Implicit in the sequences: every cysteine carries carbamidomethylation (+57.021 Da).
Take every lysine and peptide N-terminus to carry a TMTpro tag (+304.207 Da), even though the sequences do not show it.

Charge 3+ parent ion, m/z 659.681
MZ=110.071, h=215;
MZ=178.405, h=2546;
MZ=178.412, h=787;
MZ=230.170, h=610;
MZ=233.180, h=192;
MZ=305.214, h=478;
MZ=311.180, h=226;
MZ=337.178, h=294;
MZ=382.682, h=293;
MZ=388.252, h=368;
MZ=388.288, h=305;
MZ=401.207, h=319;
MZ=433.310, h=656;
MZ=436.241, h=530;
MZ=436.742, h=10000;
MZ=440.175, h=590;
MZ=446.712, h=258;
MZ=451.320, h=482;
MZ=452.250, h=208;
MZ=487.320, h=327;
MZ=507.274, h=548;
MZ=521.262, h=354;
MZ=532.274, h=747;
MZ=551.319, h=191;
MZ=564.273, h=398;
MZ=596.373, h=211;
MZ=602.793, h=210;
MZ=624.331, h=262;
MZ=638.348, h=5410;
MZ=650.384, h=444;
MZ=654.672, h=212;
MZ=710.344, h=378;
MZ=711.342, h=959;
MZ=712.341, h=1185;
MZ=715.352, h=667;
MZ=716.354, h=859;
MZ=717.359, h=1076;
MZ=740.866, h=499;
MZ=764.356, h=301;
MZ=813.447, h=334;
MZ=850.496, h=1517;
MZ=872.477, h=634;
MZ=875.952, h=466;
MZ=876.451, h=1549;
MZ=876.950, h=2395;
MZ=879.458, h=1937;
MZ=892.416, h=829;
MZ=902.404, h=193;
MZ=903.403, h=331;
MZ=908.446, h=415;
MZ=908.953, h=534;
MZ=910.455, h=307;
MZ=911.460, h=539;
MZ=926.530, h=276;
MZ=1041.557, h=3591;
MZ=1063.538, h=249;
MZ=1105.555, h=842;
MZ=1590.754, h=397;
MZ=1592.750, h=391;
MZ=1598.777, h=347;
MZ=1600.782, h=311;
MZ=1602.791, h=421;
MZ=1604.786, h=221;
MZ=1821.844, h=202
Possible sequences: unidentified

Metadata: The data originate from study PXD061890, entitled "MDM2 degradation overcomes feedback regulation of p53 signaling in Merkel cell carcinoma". This sample is of Homo sapiens origin. enzyme=trypsin. Peptides were fragmented with HCD and the spectra were recorded on Orbitrap Fusion Lumos.